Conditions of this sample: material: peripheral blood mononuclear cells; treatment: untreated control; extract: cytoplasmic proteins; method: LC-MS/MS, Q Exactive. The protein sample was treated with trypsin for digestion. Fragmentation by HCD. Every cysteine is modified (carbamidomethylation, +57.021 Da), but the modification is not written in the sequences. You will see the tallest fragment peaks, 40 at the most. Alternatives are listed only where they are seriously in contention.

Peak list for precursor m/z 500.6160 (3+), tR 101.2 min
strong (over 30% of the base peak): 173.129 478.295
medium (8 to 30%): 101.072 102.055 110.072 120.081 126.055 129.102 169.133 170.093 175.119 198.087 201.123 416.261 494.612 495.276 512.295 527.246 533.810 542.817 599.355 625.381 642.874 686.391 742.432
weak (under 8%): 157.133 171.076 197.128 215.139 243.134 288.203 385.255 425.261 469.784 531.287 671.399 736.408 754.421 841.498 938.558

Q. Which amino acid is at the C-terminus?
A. Arginine, symbol R.

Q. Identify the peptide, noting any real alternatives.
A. QSSLEPVAFRLPR - 99%

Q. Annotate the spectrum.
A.
a1	101.072
imm(E)	102.055
imm(F)	120.081
int. PV-28	169.133
int. SL-28	173.129
y1	175.119
int. PV	197.128
b2-18	198.087
int. SL	201.123
int. LE-28	215.139
int. LE	243.134
y3	385.255
y8-17^2	469.784
y8^2	478.295
parent-18^3	494.612
b5-18	527.246
y9-18^2	533.810
y9^2	542.817
y10^2	599.355
y11^2	642.874
y5-17	671.399
y12^2	686.391
y6-17	742.432
y7-17	841.498
y8-17	938.558

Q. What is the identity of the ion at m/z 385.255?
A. m/z 385.255 is assigned as y3, that is, the last 3 residues (LPR), charge 1+.